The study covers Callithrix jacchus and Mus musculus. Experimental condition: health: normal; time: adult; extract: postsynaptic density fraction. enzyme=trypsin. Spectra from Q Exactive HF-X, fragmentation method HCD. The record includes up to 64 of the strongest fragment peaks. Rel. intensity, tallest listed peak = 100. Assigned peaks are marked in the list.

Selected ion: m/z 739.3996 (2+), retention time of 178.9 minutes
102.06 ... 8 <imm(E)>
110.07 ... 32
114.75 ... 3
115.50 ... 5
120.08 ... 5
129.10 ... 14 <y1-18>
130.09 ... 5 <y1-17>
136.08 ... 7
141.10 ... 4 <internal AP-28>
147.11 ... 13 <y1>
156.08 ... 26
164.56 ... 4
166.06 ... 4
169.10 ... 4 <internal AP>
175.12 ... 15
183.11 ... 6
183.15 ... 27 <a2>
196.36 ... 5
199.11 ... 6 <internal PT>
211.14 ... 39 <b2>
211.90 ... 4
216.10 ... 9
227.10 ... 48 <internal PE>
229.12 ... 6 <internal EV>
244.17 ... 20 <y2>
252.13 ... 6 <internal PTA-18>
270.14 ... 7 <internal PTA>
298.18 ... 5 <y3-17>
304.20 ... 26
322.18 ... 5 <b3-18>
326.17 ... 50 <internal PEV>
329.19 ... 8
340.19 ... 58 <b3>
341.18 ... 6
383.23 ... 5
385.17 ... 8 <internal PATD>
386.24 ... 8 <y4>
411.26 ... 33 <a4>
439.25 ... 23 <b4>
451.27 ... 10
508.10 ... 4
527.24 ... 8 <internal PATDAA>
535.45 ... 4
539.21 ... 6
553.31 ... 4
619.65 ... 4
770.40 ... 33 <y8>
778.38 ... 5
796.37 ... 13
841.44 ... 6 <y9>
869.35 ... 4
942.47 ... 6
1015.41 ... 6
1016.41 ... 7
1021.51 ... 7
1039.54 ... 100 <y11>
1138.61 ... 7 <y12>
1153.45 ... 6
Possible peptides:
- LPEVPTAPATDAAPK (near certain)
Modifications: none
Calculated monoisotopic mass: 1476.7824 Da
Precursor mass error: +1.5 ppm
Cleavages seen: 8 of 14
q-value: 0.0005
Measured neutral mass: 1476.785 Da
Residues whose order the peaks leave open: L1-P2, P5-T6, P8-D11